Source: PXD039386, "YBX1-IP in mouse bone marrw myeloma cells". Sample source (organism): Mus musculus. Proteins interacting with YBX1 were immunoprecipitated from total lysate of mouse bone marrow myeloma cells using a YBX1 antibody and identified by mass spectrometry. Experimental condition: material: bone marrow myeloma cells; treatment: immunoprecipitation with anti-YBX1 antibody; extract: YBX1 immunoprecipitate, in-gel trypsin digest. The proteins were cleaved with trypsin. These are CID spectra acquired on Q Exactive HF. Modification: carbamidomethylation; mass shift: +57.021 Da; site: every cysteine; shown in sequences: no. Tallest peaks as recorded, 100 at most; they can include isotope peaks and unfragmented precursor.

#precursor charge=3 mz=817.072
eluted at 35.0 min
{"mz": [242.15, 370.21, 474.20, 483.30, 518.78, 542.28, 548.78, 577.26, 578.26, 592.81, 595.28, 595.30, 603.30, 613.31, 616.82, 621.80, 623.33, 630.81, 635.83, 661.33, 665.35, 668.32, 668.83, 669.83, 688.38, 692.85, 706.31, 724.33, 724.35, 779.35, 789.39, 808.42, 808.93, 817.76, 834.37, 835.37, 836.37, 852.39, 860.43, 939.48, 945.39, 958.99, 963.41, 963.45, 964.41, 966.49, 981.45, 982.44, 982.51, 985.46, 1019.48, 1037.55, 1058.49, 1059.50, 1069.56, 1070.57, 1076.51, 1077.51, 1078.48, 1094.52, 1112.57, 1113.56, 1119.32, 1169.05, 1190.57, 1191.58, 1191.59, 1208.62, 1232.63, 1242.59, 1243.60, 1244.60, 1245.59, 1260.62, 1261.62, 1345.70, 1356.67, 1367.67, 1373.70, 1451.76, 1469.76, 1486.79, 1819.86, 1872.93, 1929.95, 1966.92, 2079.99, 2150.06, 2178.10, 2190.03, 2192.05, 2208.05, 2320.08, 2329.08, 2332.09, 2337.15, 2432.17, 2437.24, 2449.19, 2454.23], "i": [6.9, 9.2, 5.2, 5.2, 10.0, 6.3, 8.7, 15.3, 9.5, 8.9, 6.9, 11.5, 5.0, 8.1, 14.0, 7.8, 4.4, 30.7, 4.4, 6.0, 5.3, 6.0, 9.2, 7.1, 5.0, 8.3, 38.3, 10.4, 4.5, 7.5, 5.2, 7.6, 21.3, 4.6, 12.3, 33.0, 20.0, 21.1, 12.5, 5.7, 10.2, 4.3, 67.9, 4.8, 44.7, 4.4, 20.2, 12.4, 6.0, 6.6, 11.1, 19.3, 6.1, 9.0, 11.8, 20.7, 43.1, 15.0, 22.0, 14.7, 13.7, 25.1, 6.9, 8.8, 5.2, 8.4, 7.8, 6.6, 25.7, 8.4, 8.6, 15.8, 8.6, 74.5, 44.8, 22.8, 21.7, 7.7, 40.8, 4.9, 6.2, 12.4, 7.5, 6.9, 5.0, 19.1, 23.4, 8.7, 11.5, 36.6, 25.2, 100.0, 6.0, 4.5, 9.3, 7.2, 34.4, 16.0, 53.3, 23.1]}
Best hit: LQQLFNHTMFILE(-18.01)QEEYQR
Reliability: 75%
Other candidates: LQQLFNHTMFILEQE(-18.01)EYQR - 10%
The peaks do not settle the modification site.
Peaks accounted for for the leading candidate: 242.15 [b2], 370.21 [b3], 483.30 [b4], 548.78 [b9-NH3²⁺], 577.26 [y4-H2O], 578.26 [y4-H2O isotope], 595.28 [y4], 595.30 [y9²⁺], 621.80 [b10-H2O²⁺], 630.81 [b10²⁺], 668.83 [y10²⁺], 706.31 [y5-H2O], 724.33 [y5], 834.37 [y6-H2O], 835.37 [y6-NH3], 836.37 [y6-NH3 isotope], 852.39 [y6], 945.39 [y7-H2O], 963.41 [y7], 964.41 [y7 isotope], 982.51 [b8], 1058.49 [y8-H2O], 1076.51 [y8], 1077.51 [y8 isotope], 1113.56 [b9], 1232.63 [a10], 1242.59 [b10-H2O], 1243.60 [b10-NH3], 1260.62 [b10], 1261.62 [b10 isotope], 1345.70 [a11], 1356.67 [b11-NH3], 1373.70 [b11], 1469.76 [b12-NH3], 1486.79 [b12], 1819.86 [y14], 1966.92 [y15], 2079.99 [y16], 2190.03 [y17-H2O], 2208.05 [y17], 2449.19 [prec]